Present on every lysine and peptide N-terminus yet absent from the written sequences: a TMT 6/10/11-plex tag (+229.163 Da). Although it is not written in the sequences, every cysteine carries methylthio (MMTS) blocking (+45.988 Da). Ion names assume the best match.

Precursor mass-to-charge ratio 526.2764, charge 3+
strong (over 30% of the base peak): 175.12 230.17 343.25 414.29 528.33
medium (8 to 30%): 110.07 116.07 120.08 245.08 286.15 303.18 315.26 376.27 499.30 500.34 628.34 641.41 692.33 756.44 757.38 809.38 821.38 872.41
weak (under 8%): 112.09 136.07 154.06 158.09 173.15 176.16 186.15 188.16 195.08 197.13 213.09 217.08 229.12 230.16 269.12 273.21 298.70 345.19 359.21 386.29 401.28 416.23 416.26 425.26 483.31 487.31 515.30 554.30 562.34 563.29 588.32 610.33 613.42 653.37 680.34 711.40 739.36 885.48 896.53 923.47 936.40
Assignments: y1 +R 175.12, y2 +Q 303.18, y3 +L 416.26, y4 +M[Oxidation] 563.29, y5 +E 692.33, y6 +E 821.38, y7 +D 936.40, b1 +L 343.25, b2 +A 414.29, b3 +N 528.33, b4 +I 641.41, b5 +D 756.44, b6 +E 885.48, y1-NH3 158.09, y2-NH3 286.15, y4-CH4SO 499.30, y5-CH4SO 628.34, y6-CH4SO 757.38, y7-CH4SO 872.41, a1 315.26, a2 386.29, a3 500.34, a4 613.42, DE-CO internal 217.08, ID internal 229.12, DE internal 245.08, imm R-NH3 112.09, intact tag 230.17
Possible peptides:
#1 LANIDEEM[Oxidation]LQR - 0.99
Modified residues: oxidation on M8
Chemical formula: C63[13C]4H114N17[15N]O23S
Intensity explained: 76%
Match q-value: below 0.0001
Source protein: Arginine--tRNA ligase, cytoplasmic (Rars1, P40329)
Protein positions: 547-557
Neutral mass: 1575.807 Da
Order taken from the database: none

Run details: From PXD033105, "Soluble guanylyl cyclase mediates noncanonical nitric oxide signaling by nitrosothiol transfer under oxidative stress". Species listed for the study: Mus musculus and Rattus norvegicus. Proteolysis was carried out with trypsin. Which instrument? Q Exactive HF.